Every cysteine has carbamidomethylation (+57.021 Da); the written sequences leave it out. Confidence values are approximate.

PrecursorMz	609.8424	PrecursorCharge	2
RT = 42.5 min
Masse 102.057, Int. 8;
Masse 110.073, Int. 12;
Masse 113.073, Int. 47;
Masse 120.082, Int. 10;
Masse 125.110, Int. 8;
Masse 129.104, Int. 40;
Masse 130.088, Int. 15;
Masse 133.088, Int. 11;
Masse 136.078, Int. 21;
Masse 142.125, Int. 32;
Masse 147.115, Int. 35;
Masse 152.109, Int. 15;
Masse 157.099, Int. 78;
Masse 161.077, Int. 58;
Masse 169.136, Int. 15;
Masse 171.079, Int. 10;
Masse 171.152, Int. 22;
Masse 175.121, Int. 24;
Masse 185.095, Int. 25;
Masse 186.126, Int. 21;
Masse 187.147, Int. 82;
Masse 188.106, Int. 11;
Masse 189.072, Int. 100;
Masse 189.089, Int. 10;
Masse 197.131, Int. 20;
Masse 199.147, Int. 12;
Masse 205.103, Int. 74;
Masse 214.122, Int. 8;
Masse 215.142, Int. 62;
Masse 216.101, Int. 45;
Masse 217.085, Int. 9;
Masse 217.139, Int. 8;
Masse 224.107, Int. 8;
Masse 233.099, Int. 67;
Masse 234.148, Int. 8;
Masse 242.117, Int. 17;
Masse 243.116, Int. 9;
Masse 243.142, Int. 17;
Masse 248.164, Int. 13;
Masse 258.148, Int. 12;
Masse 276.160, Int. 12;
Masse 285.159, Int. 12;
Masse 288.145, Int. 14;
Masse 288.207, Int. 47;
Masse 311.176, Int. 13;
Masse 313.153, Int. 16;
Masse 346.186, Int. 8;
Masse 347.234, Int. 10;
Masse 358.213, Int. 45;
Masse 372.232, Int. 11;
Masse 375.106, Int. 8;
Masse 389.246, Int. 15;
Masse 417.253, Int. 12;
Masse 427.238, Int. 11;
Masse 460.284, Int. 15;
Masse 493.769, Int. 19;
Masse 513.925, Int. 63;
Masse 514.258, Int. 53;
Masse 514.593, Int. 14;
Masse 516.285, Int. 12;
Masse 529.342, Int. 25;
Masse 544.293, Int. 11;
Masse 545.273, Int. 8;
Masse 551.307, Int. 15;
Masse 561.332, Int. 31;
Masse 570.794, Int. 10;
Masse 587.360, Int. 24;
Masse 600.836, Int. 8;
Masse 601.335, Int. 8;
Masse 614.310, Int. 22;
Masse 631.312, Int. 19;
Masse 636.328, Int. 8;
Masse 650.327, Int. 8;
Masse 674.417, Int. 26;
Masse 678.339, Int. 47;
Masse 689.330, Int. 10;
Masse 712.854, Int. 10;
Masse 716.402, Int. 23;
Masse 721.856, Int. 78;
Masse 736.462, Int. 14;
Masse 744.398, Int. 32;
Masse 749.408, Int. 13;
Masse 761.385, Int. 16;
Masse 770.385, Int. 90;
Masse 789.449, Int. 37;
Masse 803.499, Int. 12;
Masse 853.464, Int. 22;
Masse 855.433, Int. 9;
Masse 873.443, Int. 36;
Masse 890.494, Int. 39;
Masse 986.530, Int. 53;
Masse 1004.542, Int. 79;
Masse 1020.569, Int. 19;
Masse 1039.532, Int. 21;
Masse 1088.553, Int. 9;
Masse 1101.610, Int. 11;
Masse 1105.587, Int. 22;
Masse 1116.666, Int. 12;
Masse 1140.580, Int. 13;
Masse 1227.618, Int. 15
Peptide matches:
1. LTNTDITALEK, probability 0.99
Calculated mass: 1217.6503 Da
Mass error: +16.3 ppm
Intensity explained: 27%
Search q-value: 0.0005
Observed mass: 1217.670 Da
Fragment assignments:
y1+	147.115
y2+	276.160
y3+	389.246
y4+	460.284
y5+	561.332
y6+	674.417
y7+	789.449
y8+	890.494
y9+	1004.542
y10+	1105.587
b2+	215.142
y1-H2O+	129.104
y1-NH3+	130.088
y2-H2O+	258.148
y9-H2O+	986.530
y9-H2O++	493.769
y10-H2O++	544.293
b2-H2O+	197.131
b3-H2O+	311.176
a2+	187.147
precursor-H2O++	600.836
E immonium	102.057
precursor-H2O++ M+1	601.335
Probably co-isolated: GMVPSGASTGEHEAVELR, 3+, precursor 609.64. Ions: y1+ 175.121, b2+ 189.072, b3+ 288.145, y2+ 288.207, y3+ 417.253, y5+ 587.360, y6+ 716.402, y7+ 853.464, y9+ 1039.532, y10+ 1140.580, y11+ 1227.618

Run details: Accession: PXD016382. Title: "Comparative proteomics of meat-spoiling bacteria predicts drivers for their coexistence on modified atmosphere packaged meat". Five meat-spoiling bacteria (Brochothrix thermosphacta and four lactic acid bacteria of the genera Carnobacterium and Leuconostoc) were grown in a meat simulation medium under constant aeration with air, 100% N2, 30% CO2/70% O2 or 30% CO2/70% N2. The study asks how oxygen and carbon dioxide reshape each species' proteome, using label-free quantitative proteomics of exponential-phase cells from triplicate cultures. The proteins underwent trypsin digestion. For these measurements the instrument was Q Exactive HF-X and fragmentation was done by HCD.